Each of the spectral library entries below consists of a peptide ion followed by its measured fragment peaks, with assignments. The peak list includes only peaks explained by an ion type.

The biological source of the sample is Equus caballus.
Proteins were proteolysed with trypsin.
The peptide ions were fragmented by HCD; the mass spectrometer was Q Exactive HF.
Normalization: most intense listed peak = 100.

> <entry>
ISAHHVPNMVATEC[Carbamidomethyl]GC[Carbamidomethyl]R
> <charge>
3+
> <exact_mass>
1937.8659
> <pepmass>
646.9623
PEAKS
175.121 | 7 [y1+];
212.103 | 18 [internal-PN];
343.145 | 9 [internal-PNM];
392.170 | 13 [y3+];
428.725 | 66 [b8++];
494.244 | 36 [b9++];
518.285 | 7 [a5+];
543.779 | 8 [b10++];
546.279 | 19 [b5+];
552.201 | 30 [y4+];
617.354 | 10 [a6+];
645.346 | 50 [b6+];
681.243 | 22 [y5+];
782.291 | 41 [y6+];
835.317 | 8 [y7-H2O+];
853.329 | 100 [y7+];
952.396 | 18 [y8+];
953.398 | 21 [y8+ 13C];
987.484 | 15 [b9+]
Match probability: 99%

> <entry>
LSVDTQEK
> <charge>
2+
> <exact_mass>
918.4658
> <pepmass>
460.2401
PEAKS
102.055 | 5 [imm. E];
129.102 | 17 [y1-H2O+];
130.086 | 7 [y1-NH3+];
147.113 | 16 [y1+];
173.128 | 46 [a2+];
201.123 | 33 [b2+];
258.143 | 4 [y2-H2O+];
276.155 | 10 [y2+];
282.180 | 6 [b3-H2O+];
387.189 | 6 [y3-NH3+];
505.260 | 29 [y4+];
602.282 | 5 [y5-H2O+];
620.288 | 53 [y5+];
719.357 | 69 [y6+];
788.378 | 7 [y7-H2O+];
806.388 | 100 [y7+]
Match probability: 99%

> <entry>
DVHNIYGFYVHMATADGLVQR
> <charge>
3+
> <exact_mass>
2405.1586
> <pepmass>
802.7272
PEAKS
175.119 | 22 [y1+];
237.135 | 14 [internal-VH];
252.109 | 17 [internal-HN];
352.161 | 53 [b3+];
466.205 | 39 [b4+];
572.354 | 59 [y5+];
579.289 | 30 [b5+];
599.805 | 35 [y11++];
673.319 | 13 [b11++];
687.378 | 14 [y6+];
758.414 | 16 [y7+];
859.466 | 50 [y8+];
914.456 | 23 [y16++];
930.500 | 100 [y9+];
946.447 | 27 [b8+];
1028.006 | 15 [y18++];
1061.546 | 83 [y10+];
1109.507 | 14 [b9+];
1198.608 | 55 [y11+];
1208.578 | 23 [b10+];
1297.668 | 14 [y12+]
Match probability: 99%

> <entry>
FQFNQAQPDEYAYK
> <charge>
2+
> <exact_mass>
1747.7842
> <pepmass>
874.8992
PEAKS
243.110 | 7 [internal-NQ];
248.140 | 7 [a2+];
259.108 | 17 [b2-NH3+];
262.118 | 5 [internal-FN];
276.134 | 64 [b2+];
310.178 | 12 [y2+];
342.128 | 7 [internal-PDE];
381.212 | 12 [y3+];
390.178 | 13 [internal-QFN];
423.200 | 9 [b3+];
461.214 | 7 [internal-FNQA];
505.193 | 6 [internal-PDEY];
537.250 | 7 [b4+];
544.278 | 14 [y4+];
576.230 | 11 [internal-PDEYA];
648.276 | 7 [b5-NH3+];
665.307 | 7 [b5+];
673.320 | 11 [y5+];
719.312 | 5 [b6-NH3+];
736.347 | 7 [b6+];
739.297 | 7 [internal-PDEYAY];
885.399 | 100 [y7+];
995.440 | 9 [y8-H2O+];
996.431 | 22 [y8-NH3+];
1013.460 | 12 [y8+];
1084.497 | 34 [y9+];
1195.538 | 9 [y10-NH3+];
1212.558 | 10 [y10+];
1326.593 | 15 [y11+];
1473.665 | 27 [y12+]
Match probability: 99%

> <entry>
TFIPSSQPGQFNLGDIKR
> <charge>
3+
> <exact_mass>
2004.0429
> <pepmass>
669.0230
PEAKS
157.098 | 5 [internal-PS-CO];
175.119 | 12 [y1+];
185.091 | 10 [internal-PS];
221.128 | 96 [a2+];
249.123 | 100 [b2+];
254.113 | 6 [internal-PSS-H2O];
272.125 | 4 [internal-PSS];
283.140 | 5 [internal-QPG];
362.208 | 6 [b3+];
400.183 | 27 [internal-PSSQ];
416.299 | 13 [y3+];
548.623 | 10 [y15+++];
588.346 | 17 [y5+];
614.330 | 6 [y11-NH3++];
622.841 | 28 [y11++];
678.361 | 7 [y12-NH3++];
701.430 | 8 [y6+];
730.386 | 6 [y13++];
773.901 | 6 [y14++];
813.918 | 10 [y15-NH3++];
815.470 | 10 [y7+];
822.428 | 70 [y15++];
878.975 | 6 [y16++];
962.541 | 13 [y8+];
1147.629 | 7 [y10+];
1227.657 | 6 [y11-NH3+];
1244.674 | 72 [y11+]
Match probability: 99%

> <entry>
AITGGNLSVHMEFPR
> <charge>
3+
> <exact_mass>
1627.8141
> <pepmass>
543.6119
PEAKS
157.133 | 100 [a2+];
159.077 | 7 [internal-TG];
175.119 | 5 [y1+];
185.128 | 29 [b2+];
216.098 | 5 [internal-TGG];
229.093 | 9 [internal-GGN];
272.171 | 10 [y2+];
330.140 | 11 [internal-TGGN];
408.695 | 15 [y6++];
419.239 | 16 [y3+];
501.746 | 9 [y8++];
548.282 | 12 [y4+];
558.288 | 6 [y9++];
643.819 | 11 [y11++];
672.331 | 23 [y12++];
679.322 | 30 [y5+];
713.851 | 6 [y13-H2O++];
714.342 | 8 [y13-NH3++];
722.853 | 31 [y13++];
816.381 | 51 [y6+];
915.449 | 20 [y7+];
1002.482 | 42 [y8+];
1115.567 | 8 [y9+]
Match probability: 99%